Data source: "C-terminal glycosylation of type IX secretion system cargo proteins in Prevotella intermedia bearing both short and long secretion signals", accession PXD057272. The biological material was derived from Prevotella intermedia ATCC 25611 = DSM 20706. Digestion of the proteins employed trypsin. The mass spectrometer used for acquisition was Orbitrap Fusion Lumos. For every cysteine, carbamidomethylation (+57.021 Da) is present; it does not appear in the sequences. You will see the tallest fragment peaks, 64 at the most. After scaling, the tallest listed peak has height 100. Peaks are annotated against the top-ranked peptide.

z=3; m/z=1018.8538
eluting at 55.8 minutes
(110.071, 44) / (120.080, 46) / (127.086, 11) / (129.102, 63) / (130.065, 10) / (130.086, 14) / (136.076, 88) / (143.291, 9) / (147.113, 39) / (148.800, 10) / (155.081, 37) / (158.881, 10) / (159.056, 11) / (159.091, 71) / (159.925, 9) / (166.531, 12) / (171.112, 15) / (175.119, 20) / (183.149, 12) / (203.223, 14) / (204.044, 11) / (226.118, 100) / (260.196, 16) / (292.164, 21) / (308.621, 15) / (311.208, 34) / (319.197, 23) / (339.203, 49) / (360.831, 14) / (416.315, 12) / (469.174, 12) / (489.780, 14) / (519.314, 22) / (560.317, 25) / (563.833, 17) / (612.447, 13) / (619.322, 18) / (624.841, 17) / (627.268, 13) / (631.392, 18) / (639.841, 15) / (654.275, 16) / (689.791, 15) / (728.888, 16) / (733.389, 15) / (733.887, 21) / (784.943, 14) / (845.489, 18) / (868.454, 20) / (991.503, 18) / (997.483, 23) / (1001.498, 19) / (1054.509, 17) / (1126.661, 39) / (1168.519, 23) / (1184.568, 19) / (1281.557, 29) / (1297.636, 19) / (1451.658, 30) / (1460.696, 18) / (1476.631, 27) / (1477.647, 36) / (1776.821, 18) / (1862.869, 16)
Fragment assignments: 110.07 -> H immonium, 120.08 -> F immonium, 127.09 -> a2, 129.10 -> y1-H2O, 130.09 -> y1-NH3, 136.08 -> Y immonium, 147.11 -> y1, 155.08 -> b2, 159.09 -> W immonium, 226.12 -> b3, 292.16 -> internal YK, 311.21 -> a4, 319.20 -> y3, 339.20 -> b4, 519.31 -> y5, 560.32 -> b11 2+, 619.32 -> internal PAALHE, 624.84 -> b12 2+, 868.45 -> y7, 1054.51 -> y9
Sequence: [+26.0157]-GAAIYKPAALHEFSLYLEGEWYSLTAK (possible)
Neutral mass: 3053.540 Da